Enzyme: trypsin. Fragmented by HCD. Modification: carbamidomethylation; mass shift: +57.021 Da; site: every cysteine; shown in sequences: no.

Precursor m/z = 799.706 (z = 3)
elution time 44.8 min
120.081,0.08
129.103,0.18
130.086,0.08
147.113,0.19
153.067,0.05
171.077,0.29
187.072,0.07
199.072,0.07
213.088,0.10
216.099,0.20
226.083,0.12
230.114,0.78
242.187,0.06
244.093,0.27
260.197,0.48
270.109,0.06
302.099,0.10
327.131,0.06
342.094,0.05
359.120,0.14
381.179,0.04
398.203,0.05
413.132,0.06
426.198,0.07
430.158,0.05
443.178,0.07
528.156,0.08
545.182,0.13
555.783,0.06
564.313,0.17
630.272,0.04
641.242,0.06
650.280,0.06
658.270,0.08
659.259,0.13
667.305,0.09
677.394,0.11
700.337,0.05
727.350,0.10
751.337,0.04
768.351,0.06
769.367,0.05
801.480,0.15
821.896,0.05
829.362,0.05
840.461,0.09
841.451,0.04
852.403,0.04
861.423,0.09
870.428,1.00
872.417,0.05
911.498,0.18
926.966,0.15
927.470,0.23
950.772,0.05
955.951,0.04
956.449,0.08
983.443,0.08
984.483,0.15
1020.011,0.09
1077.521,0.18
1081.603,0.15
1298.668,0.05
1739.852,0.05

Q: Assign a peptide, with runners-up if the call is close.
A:
  NEDADLPSEETDGIAYISSSRK (0.99)

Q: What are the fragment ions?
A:
m/z 129.103: y1-H2O
m/z 130.086: y1-NH3
m/z 147.113: y1
m/z 187.072: internal-DA
m/z 216.099: a2
m/z 226.083: b2-H2O
m/z 244.093: b2
m/z 302.099: internal-DAD
m/z 342.094: b3-NH3
m/z 359.120: b3
m/z 413.132: b4-NH3
m/z 430.158: b4
m/z 443.178: internal-PSEE
m/z 528.156: b5-NH3
m/z 545.182: b5
m/z 564.313: y5
m/z 630.272: a6
m/z 641.242: b6-NH3
m/z 658.270: b6
m/z 677.394: y6
m/z 821.896: y15++
m/z 840.461: y7
m/z 861.423: y16-H2O++
m/z 870.428: y16++
m/z 911.498: y8
m/z 926.966: y17++
m/z 927.470: y17++ iso1
m/z 984.483: y18++
m/z 1020.011: y19++
m/z 1077.521: y20++
m/z 1081.603: y10
m/z 1739.852: y16

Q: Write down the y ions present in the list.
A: y1, y5, y6, y7, y8, y10, y15, y16, y17, y18, y19 and y20.

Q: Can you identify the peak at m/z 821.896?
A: The ion observed at m/z 821.896 is y15++. It represents the last 15 residues (SEETDGIAYISSSRK), charge 2+.